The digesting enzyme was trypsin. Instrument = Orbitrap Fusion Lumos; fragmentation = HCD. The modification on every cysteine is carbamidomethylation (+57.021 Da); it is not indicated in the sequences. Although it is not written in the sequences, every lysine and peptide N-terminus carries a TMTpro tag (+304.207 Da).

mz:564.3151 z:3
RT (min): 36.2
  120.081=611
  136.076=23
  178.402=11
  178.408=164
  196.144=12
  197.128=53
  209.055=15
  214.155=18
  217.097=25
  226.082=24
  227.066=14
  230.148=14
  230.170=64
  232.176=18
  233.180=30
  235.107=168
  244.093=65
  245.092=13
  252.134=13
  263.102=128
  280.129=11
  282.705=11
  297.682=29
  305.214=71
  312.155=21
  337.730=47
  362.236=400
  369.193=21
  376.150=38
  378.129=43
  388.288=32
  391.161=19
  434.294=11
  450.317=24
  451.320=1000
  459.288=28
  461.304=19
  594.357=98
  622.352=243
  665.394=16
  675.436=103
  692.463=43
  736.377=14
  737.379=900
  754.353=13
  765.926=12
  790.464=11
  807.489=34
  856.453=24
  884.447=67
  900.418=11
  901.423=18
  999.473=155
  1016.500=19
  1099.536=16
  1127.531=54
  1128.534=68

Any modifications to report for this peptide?
No, nothing to report.

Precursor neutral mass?
That works out to 1689.923 Da: (m/z − 1.00728) × 3.

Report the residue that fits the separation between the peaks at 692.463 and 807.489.
With a residue mass of 115.027, aspartate (D) matches the gap of 115.026.

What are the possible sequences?
GPYDFDQIK (high)

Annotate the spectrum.
F immonium = 120.081, Y immonium = 136.076, internal DF-CO = 235.107, internal DQ = 244.093, internal DF = 263.102, y2++ = 282.705, cleaved tag = 305.214, b1 = 362.236, internal PYD = 376.150, internal DFD = 378.129, internal FDQ = 391.161, y1-NH3 = 434.294, y1 = 451.320, b2 = 459.288, a3 = 594.357, b3 = 622.352, y3-NH3 = 675.436, y3 = 692.463, b4 = 737.379, y4-NH3 = 790.464, y4 = 807.489, a5 = 856.453, b5 = 884.447, b6 = 999.473, a7 = 1099.536, b7 = 1127.531, b7 isotope = 1128.534

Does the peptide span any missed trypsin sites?
No missed cleavages.

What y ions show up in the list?
y1, y2, y3 and y4.

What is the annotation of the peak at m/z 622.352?
The peak at m/z 622.352 is assigned to b3, which represents the first 3 residues (GPY), charge 1+.